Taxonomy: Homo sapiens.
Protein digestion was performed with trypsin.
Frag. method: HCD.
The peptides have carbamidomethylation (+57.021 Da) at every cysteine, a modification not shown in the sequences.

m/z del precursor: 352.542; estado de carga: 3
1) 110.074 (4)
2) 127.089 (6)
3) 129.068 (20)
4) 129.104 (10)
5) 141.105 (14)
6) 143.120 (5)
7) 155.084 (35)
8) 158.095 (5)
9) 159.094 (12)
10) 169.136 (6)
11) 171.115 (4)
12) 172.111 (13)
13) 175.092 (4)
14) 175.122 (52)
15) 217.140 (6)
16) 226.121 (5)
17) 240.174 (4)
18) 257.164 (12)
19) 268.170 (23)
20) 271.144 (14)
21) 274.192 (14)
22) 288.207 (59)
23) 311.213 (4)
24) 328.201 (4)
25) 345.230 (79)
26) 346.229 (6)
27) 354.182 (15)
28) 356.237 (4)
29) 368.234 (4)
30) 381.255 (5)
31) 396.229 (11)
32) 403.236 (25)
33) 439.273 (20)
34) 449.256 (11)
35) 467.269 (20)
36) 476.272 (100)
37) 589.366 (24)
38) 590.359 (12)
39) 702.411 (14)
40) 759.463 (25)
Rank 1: GAAPGLLMAVR (confidence 99%)
Protein: DDB1- and CUL4-associated factor 4-like protein 1 (DCAF4L1, Q3SXM0); Organism: Homo sapiens; Measured neutral mass: 1054.604 Da
Assigned peaks:
  127.09 PG-CO internal
  129.07 b2
  143.12 GL-CO internal
  155.08 PG internal
  158.10 y1-NH3
  171.12 GL internal
  172.11 a3
  175.12 y1
  226.12 APG internal
  257.16 y2-NH3
  268.17 PGL internal
  274.19 y2
  328.20 y3-NH3
  345.23 y3
  354.18 b5
  381.26 PGLL internal
  439.27 a6
  449.26 b6-H2O
  467.27 b6
  476.27 y4
  759.46 y7